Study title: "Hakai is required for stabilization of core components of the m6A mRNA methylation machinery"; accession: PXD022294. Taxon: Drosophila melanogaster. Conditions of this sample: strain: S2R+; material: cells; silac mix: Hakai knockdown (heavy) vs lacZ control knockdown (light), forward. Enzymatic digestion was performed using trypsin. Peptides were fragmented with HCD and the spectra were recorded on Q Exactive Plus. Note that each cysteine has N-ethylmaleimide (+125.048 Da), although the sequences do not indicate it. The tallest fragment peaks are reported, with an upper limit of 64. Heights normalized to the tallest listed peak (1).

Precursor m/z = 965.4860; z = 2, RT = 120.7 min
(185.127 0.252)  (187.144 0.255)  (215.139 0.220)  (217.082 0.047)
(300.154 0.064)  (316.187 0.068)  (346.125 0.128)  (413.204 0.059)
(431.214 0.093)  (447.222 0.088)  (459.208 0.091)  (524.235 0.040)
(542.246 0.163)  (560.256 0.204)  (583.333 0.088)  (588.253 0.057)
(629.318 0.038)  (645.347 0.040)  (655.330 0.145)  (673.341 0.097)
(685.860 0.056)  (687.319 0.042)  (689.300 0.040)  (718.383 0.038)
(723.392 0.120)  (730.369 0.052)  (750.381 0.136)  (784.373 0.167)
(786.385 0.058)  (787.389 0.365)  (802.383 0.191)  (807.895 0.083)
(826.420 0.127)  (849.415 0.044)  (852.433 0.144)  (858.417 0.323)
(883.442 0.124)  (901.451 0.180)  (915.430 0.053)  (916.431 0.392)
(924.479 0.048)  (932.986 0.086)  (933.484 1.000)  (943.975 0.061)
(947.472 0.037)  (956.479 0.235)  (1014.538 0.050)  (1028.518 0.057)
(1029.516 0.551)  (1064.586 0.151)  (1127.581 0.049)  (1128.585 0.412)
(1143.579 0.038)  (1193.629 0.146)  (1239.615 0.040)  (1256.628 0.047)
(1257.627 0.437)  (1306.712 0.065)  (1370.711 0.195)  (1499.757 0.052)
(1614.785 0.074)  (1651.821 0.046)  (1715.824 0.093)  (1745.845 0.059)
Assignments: 185.127 is y1, 300.154 is y2, 447.222 is y3, 583.333 is y4, 730.369 is y5, 787.389 is y6, 916.431 is y7, 1029.516 is y8, 1128.585 is y9, 1257.627 is y10, 629.318 is y10++, 1370.711 is y11, 685.860 is y11++, 1499.757 is y12, 750.381 is y12++, 1614.785 is y13, 807.895 is y13++, 1715.824 is y14, 858.417 is y14++, 215.139 is b2, 316.187 is b3, 431.214 is b4, 560.256 is b5, 673.341 is b6, 802.383 is b7, 901.451 is b8, 1014.538 is b9, 1143.579 is b10, 1745.845 is b15, 723.392 is y6-CH4SO, 852.433 is y7-CH4SO, 1064.586 is y9-CH4SO, 1193.629 is y10-CH4SO, 1239.615 is y10-H2O, 1306.712 is y11-CH4SO, 718.383 is y12-CH4SO++, 1651.821 is y14-CH4SO, 826.420 is y14-CH4SO++, 849.415 is y14-H2O++, 413.204 is b4-H2O, 542.246 is b5-H2O, 655.330 is b6-H2O, 784.373 is b7-H2O, 883.442 is b8-H2O, 187.144 is a2, 645.347 is a6, 933.484 is precursor-CH4SO++, 956.479 is precursor-H2O++, 217.082 is internal TD, 346.125 is internal TDE, 459.208 is internal LTDE
Rank 1: TLTDELEVIEGM(ox)K(+8)FDR(+10)
Conf.: 0.99
Mods: oxidation on M12, a heavy SILAC label on K13 and a heavy SILAC label on R16 | Chemical formula: C70[13C]12H134N14[15N]6O30S | Theoretical neutral mass: 1928.9520 Da | Bonds covered: 14 of 15 | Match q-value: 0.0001 | From protein: Heat shock protein 60A (Hsp60A, O02649) | Measured neutral mass: 1928.957 Da